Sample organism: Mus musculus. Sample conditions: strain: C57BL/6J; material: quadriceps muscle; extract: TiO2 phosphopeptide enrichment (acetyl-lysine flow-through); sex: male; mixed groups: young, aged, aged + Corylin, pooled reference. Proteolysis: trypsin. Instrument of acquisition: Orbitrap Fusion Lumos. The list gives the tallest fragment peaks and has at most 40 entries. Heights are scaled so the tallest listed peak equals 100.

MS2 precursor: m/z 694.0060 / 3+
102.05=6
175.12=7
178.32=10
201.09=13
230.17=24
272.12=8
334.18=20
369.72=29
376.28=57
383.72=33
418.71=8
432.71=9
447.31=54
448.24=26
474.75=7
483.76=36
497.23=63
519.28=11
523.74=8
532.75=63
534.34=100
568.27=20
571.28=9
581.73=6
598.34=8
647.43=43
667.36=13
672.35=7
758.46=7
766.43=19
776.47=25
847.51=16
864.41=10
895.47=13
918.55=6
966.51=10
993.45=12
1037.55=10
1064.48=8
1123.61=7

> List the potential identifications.
(+42.01)-S(+79.97)EK(+229.16)S(+79.97)VEAAAELSAK(+229.16) - confident

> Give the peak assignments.
y3 (534.34), b6-H3PO4²⁺ (497.23), b7-H3PO4²⁺ (532.75), y1 (376.28), y2 (447.31), y4 (647.43), y5 (776.47), tag ion (230.17), b8-H3PO4²⁺ (568.27), y6 (847.51), int. EA (201.09), b6-H3PO4 (993.45), b5-H3PO4 (864.41), b5-H3PO4²⁺ (432.71), b7-H3PO4 (1064.48), int. EAA (272.12), b3-H3PO4 (598.34), y5-H2O (758.46), b7²⁺ (581.73), y7 (918.55), imm. E (102.05)